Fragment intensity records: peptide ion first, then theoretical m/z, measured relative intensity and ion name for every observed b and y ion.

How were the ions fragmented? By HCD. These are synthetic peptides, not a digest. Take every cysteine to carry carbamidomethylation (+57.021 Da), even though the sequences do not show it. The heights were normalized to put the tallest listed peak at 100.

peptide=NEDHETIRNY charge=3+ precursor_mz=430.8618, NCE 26
{182.081, 21} [y1]
{244.093, 7} [b2]
{283.158, 4} [y4(2+)]
{296.124, 5} [y2]
{313.114, 2} [b5(2+)]
{333.682, 2} [y5(2+)]
{420.180, 5} [b7(2+)]
{452.225, 100} [y3]
{466.733, 27} [y7(2+)]
{496.179, 2} [b4]
{498.231, 6} [b8(2+)]
{524.246, 100} [y8(2+)]
{555.252, 6} [b9(2+)]
{565.309, 38} [y4]
{588.768, 48} [y9(2+)]
{666.357, 20} [y5]
{726.269, 1} [b6]
{795.400, 13} [y6]
{932.458, 1} [y7]

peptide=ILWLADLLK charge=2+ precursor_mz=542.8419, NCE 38
{147.113, 27} [y1]
{227.175, 39} [b2]
{260.197, 35} [y2]
{373.281, 37} [y3]
{488.308, 35} [y4]
{559.345, 81} [y5]
{672.429, 87} [y6]
{712.403, 15} [b6]
{825.487, 1} [b7]
{858.508, 100} [y7]
{971.592, 19} [y8]

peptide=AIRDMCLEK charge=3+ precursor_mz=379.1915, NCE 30
{147.113, 89} [y1]
{171.118, 2} [b3(2+)]
{185.128, 7} [b2]
{228.632, 28} [b4(2+)]
{276.155, 49} [y2]
{341.230, 9} [b3]
{389.239, 47} [y3]
{456.257, 91} [b4]
{476.223, 100} [y7(2+)]
{532.765, 85} [y8(2+)]
{549.270, 44} [y4]
{587.297, 43} [b5]
{680.311, 7} [y5]
{747.328, 20} [b6]
{795.338, 3} [y6]

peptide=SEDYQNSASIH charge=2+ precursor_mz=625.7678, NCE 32
{156.077, 77} [y1]
{217.082, 67} [b2]
{269.161, 19} [y2]
{332.109, 100} [b3]
{356.193, 35} [y3]
{427.230, 20} [y4]
{495.172, 5} [b4]
{514.262, 33} [y5]
{628.305, 52} [y6]
{756.363, 25} [y7]
{919.427, 19} [y8]
{1034.454, 35} [y9]

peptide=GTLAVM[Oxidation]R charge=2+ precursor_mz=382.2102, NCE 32
{159.076, 20} [b2]
{175.119, 46} [y1]
{272.160, 5} [b3]
{303.176, 3} [y5(2+)]
{322.154, 17} [y2]
{343.198, 2} [b4]
{421.223, 59} [y3]
{492.260, 100} [y4]
{605.344, 24} [y5]